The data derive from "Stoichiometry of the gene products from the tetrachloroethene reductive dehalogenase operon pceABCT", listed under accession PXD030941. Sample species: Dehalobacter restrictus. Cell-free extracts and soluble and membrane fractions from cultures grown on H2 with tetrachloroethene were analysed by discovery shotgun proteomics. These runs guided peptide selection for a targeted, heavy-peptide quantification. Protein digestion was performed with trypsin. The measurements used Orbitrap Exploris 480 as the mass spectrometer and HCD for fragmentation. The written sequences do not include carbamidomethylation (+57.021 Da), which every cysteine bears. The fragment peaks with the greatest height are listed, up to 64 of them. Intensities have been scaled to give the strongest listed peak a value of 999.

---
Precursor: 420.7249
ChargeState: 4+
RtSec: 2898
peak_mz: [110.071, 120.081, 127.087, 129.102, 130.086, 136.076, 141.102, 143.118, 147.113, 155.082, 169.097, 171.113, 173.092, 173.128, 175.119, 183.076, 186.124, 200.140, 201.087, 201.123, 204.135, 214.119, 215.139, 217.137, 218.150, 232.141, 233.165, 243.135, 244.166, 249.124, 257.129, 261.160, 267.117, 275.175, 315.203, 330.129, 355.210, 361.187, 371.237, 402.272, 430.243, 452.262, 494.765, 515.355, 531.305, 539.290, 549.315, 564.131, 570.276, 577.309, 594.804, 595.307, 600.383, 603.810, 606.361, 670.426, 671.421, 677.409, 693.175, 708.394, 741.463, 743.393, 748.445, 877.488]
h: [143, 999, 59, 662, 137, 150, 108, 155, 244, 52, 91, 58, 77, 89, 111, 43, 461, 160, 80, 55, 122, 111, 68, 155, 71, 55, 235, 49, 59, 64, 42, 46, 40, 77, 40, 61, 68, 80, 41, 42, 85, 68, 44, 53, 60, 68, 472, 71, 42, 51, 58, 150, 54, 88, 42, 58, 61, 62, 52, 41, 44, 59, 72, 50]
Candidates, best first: {"NVFIEAEEAKPPHAK": "99%"}
PTMs: none | Molecular formula: C76H118N20O23 | Calculated monoisotopic mass: 1678.8679 Da | Protein match: Beta-ketoacyl-[acyl-carrier-protein] synthase III (fabH, A0A857DMB1)
Assignments:
  120.081 Imm-F
  129.102 y1-H2O
  549.315 y5
  186.124 a2
  147.113 y1
  233.165 internal FI-CO
  200.140 y2-H2O
  110.071 Imm-H
  130.086 y1-NH3
  214.119 b2
  603.810 y11²⁺
  430.243 y8-H2O²⁺
  201.087 internal EA
  361.187 b3
  173.092 internal EA-CO
  748.445 y7
  218.150 y2
  355.210 y3
  452.262 y4
  215.139 internal IE-CO
  539.290 y10²⁺
  677.409 y6
  330.129 internal EAE
  594.804 y11-H2O²⁺
  201.123 y2-NH3
  877.488 y8
  243.135 internal IE
  261.160 internal FI
  494.765 y9-H2O²⁺
  183.076 internal EA-H2O